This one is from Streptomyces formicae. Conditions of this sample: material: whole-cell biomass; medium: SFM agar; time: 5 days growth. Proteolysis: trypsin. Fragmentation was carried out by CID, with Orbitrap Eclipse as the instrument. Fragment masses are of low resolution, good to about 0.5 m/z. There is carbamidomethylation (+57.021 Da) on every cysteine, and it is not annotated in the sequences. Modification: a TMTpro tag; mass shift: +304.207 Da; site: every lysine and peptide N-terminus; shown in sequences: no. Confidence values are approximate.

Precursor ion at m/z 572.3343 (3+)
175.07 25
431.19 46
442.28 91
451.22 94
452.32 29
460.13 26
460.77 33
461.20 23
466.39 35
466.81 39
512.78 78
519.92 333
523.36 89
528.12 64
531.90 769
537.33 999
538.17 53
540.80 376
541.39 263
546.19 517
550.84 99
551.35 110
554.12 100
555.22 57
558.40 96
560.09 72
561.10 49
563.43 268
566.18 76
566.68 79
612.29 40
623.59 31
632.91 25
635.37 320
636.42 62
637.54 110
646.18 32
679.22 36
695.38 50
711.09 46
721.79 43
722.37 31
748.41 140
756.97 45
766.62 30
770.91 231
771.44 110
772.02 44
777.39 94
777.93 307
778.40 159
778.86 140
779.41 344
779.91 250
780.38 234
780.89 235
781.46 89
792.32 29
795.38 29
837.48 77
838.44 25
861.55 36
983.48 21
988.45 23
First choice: TNDLLAANRPGLR [99%]
Modified residues: only the fixed ones
Molecular formula: C67[13C]7H128N22[15N]2O22
Monoisotopic mass: 1713.9811 Da
Precursor mass error: +0.0 ppm
Backbone bonds with an ion: 6 of 12
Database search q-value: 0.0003
Measured neutral mass: 1713.981 Da
Assignments: 540.80 = y10++; 635.37 = b3; 770.91 = b12++; 748.41 = b4; 637.54 = b9++; 442.28 = y4; 636.42 = b3 isotope; 466.81 = b6++; 861.55 = b5; 175.07 = y1